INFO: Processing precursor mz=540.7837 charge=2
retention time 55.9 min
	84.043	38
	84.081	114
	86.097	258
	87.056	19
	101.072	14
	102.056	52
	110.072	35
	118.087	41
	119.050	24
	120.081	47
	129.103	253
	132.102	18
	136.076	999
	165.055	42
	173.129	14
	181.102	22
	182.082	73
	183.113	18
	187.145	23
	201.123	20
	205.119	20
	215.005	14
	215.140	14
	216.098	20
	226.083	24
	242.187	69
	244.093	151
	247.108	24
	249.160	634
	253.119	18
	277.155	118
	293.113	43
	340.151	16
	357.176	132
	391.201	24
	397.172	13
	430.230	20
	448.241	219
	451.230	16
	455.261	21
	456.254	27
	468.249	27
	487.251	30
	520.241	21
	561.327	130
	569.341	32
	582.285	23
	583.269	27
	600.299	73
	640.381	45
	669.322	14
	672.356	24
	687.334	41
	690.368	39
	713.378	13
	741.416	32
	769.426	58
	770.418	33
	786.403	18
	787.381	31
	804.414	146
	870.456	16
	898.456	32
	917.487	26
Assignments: 118.087 y1 +V | 205.119 y2 +S | 448.241 y4 +KD | 561.327 y5 +I | 690.368 y6 +E | 804.414 y7 +N | 917.487 y8 +L | 277.155 b2 +YL | 391.201 b3 +N | 520.241 b4 +E | 430.230 y4-H2O | 672.356 y6-H2O | 786.403 y7-H2O | 787.381 y7-NH3 | 249.160 a2 | 216.098 internal NE-CO | 226.083 internal NE-H2O | 242.187 internal IK | 244.093 internal NE | 357.176 internal LNE | 84.043 Imm-E-H2O | 84.081 Imm-K-NH3 | 86.097 Imm-L/I | 87.056 Imm-N | 102.056 Imm-E | 136.076 Imm-Y
Peptide candidates:
#1 YLNEIKDSV	firm
PTMs: none
Elemental formula: C48H77N11O17
Precursor error: +2.7 ppm
Share of listed intensity explained: 72%
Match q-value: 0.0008
Precursor neutral mass: 1079.553 Da
Residues whose order the peaks leave open: K6-D7

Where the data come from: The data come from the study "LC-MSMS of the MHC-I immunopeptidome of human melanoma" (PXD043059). The sample was sourced from Homo sapiens. Experimental condition: extract: MHC class I immunoprecipitated peptides. The spectra come from peptides that were not subjected to protease digestion. Acquisition was done on orbitrap.